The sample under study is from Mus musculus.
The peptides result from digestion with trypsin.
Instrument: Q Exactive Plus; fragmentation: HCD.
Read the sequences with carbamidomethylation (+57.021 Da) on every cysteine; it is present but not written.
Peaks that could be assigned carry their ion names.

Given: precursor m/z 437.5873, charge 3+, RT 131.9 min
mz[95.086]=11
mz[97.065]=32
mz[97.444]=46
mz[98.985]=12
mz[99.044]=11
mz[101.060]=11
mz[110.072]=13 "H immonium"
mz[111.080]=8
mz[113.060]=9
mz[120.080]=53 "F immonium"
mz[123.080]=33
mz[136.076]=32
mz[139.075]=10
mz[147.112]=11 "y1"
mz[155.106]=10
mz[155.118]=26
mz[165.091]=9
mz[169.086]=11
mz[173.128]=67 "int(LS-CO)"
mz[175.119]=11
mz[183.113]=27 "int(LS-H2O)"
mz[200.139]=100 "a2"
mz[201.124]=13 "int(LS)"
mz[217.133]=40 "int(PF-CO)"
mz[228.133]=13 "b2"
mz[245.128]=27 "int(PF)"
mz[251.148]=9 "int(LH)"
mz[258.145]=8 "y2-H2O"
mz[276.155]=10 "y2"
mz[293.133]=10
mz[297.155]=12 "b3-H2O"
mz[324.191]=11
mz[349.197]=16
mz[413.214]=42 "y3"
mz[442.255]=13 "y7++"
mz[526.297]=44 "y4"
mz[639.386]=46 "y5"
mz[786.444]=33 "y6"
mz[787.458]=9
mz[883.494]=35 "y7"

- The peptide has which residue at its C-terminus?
  That is lysine (K).

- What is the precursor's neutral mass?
  Neutral mass = 3 × (m/z − 1.00728) = 1309.740 Da.

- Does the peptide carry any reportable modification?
  No modifications to list.

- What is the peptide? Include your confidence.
  NLSLPFILHEK [0.99]

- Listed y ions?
  y1, y2, y3, y4, y5, y6 and y7.

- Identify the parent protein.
  Cationic amino acid transporter 2 (Slc7a2, P18581), residues 643 to 653.